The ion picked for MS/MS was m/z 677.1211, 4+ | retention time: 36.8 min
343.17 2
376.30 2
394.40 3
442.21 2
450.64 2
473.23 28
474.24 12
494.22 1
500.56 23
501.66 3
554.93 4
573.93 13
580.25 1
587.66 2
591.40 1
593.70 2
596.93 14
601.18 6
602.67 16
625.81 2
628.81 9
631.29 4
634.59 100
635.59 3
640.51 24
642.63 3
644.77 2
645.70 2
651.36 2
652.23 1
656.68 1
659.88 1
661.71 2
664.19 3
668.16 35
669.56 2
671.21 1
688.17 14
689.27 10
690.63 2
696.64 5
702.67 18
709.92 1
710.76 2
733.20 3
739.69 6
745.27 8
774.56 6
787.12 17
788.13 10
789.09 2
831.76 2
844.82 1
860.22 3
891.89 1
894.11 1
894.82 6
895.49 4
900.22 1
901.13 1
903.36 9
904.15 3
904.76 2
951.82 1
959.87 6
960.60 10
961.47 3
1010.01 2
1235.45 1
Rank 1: [TMT6plex]-SK[TMT6plex]PVEPPPEQNGSIVSQPNSR, probability 99%
Modifications: a TMT 6/10/11-plex tag on the N-terminus and a TMT 6/10/11-plex tag on K2 | Calculated mass: 2704.4550 Da | Mass error: +0.1 ppm | Bonds covered: 7 of 20 | Protein match: Synaptosomal-associated protein 29 (Snap29, Q9ERB0) | Observed mass: 2704.455 Da | Order taken from the database: S1-E5, P6-Q10, N11-S13, P18-R21
Assigned peaks:
450.64 → y8++
473.23 → y4+
500.56 → b5++
601.18 → y5+
634.59 → y12-H2O++
688.17 → y6+
774.56 → b10++
787.12 → y7+
788.13 → y7+ 13C
903.36 → b13++
959.87 → b14++

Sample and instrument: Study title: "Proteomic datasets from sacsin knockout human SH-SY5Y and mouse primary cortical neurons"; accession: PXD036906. Biological source: Mus musculus. The peptides come from proteins digested with trypsin. Tandem mass spectra were obtained by CID. Low-resolution MS/MS; allow 0.5 m/z on fragment masses.